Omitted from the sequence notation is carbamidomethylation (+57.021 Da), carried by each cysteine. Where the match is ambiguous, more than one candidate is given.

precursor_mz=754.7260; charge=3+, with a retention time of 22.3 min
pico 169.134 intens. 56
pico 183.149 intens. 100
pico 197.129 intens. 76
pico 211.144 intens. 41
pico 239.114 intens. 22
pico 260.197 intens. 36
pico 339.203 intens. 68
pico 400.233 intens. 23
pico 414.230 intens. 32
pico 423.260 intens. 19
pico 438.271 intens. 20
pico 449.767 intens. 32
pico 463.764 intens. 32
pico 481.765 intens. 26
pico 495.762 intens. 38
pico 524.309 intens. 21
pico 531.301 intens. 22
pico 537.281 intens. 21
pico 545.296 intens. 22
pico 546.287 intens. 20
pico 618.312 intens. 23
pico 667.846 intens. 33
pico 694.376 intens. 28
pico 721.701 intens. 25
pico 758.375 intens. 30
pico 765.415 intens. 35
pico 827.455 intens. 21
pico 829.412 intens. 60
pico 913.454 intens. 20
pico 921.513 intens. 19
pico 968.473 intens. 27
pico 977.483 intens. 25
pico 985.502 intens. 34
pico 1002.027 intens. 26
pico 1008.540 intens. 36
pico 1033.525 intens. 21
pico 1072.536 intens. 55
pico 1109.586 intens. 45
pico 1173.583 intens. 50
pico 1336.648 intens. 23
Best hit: VPIQLHTHYTSGVASM[+15.9949]TYLK (0.99)
Elemental formula: C102H160N26O30S | Error: +2.1 ppm | Explained intensity: 74% | Backbone bonds with an ion: 13 of 19 | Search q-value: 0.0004 | Neutral mass: 2261.156 Da
Assignments:
260.197 y2
423.260 y3
524.309 y4
758.375 y6
829.412 y7
985.502 y9
1072.536 y10
1173.583 y11
1336.648 y12
1033.525 y18^2
721.701 y19^3
197.129 b2
438.271 b4
463.764 b8^2
545.296 b9^2
667.846 b12^2
694.376 y6-CH4SO
765.415 y7-CH4SO
968.473 y9-NH3
1008.540 y10-CH4SO
1109.586 y11-CH4SO
169.134 a2
183.149 int PI-CO
211.144 int PI
239.114 int HT
339.203 int PIQ

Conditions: Sample details: organism: SEM1b microbial consortium (Ruminiclostridium thermocellum, Coprothermobacter proteolyticus, Methanothermobacter thermautotrophicus and others); material: cells from culture; medium: spruce cellulose medium; time: 38 h. The protein sample was treated with trypsin for digestion. Spectra were acquired by HCD fragmentation; the instrument was Q Exactive.